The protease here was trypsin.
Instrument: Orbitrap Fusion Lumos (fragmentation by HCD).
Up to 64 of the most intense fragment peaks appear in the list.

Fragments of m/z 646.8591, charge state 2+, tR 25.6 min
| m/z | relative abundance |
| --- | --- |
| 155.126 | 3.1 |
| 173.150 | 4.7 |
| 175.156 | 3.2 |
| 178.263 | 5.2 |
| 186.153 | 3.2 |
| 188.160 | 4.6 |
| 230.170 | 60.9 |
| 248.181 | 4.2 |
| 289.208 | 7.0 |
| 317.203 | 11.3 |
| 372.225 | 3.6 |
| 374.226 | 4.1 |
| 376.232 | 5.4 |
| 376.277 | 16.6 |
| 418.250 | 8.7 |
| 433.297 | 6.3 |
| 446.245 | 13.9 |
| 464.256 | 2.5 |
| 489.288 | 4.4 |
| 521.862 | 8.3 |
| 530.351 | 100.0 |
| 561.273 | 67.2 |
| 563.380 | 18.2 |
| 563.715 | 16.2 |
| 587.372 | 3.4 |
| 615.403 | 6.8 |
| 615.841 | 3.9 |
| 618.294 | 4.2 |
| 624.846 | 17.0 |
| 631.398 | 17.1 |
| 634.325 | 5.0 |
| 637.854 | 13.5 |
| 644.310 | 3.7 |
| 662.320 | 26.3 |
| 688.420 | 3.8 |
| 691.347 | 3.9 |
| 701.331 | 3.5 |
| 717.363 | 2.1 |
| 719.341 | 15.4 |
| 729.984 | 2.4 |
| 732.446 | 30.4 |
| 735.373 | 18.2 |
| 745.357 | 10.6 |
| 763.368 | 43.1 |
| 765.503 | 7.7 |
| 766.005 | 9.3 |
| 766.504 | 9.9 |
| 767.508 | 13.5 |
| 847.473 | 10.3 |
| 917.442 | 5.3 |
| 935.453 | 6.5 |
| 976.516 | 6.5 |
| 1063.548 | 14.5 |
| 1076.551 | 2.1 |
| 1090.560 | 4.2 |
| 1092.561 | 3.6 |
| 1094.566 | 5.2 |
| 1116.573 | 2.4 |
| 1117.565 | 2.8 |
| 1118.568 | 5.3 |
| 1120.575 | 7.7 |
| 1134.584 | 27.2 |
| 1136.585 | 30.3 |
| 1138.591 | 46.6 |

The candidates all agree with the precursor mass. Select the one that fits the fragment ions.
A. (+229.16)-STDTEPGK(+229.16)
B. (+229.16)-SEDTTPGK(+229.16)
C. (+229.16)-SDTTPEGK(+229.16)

The peptide is (+229.16)-SEDTTPGK(+229.16) (B). The number of matched b and y ions is 9 for A, 13 for B and 6 for C.

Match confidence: almost certain
Annotation: 376.277 -> y1; 433.297 -> y2; 530.351 -> y3; 631.398 -> y4; 732.446 -> y5; 847.473 -> y6; 976.516 -> y7; 317.203 -> b1; 446.245 -> b2; 561.273 -> b3; 662.320 -> b4; 763.368 -> b5; 917.442 -> b7; 644.310 -> b4-H2O; 745.357 -> b5-H2O; 289.208 -> a1; 418.250 -> a2; 634.325 -> a4; 735.373 -> a5; 637.854 -> p-H2O++; 230.170 -> tag ion